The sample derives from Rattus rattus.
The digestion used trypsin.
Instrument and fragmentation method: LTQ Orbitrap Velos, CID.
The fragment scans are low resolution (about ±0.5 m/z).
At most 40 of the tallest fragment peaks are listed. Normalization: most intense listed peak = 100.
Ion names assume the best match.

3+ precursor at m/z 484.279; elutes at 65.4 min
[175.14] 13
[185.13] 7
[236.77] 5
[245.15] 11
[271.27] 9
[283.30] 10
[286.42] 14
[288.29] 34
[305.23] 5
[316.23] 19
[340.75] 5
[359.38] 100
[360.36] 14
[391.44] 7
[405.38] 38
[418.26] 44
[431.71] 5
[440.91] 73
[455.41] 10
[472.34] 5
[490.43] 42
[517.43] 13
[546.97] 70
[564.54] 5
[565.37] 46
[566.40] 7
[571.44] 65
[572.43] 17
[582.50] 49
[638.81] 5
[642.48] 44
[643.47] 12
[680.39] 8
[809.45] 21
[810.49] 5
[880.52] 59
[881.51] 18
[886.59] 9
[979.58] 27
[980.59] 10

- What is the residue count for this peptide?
  Length: 10 residues.

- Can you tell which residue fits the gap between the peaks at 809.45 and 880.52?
  The peaks are 71.07 apart, matching alanine (A) with residue mass 71.04.

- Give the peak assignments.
  y3 = 359.38, b5++ = 440.91, b7++ = 546.97, y5 = 571.44, b5 = 880.52, b8++ = 582.50, b2 = 565.37, y6 = 642.48, b1 = 418.26, b6++ = 490.43, b4++ = 405.38, y2 = 288.29, b6 = 979.58, b4 = 809.45, b5 iso1 = 881.51, y5 iso1 = 572.43, y5++ = 286.42, y3 iso1 = 360.36, y1 = 175.14, y9++ = 517.43, y6 iso1 = 643.47, b6 iso1 = 980.59, b2++ = 283.30, y4-NH3 = 455.41, y8 = 886.59, y2-NH3 = 271.27, b3 = 680.39, b2 iso1 = 566.40, y4 = 472.34, b3++ = 340.75, b4 iso1 = 810.49, b9++ = 638.81, b5-H2O++ = 431.71, y4++ = 236.77

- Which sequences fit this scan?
  [iTRAQ8plex]-LM[Oxidation]DEAVLALR
Confidence: very high, 99%
Lower-ranked matches: none

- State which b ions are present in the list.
  b1, b2, b3, b4, b5, b6, b7, b8 and b9.

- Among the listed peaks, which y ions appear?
  y1, y2, y3, y4, y5, y6, y8 and y9.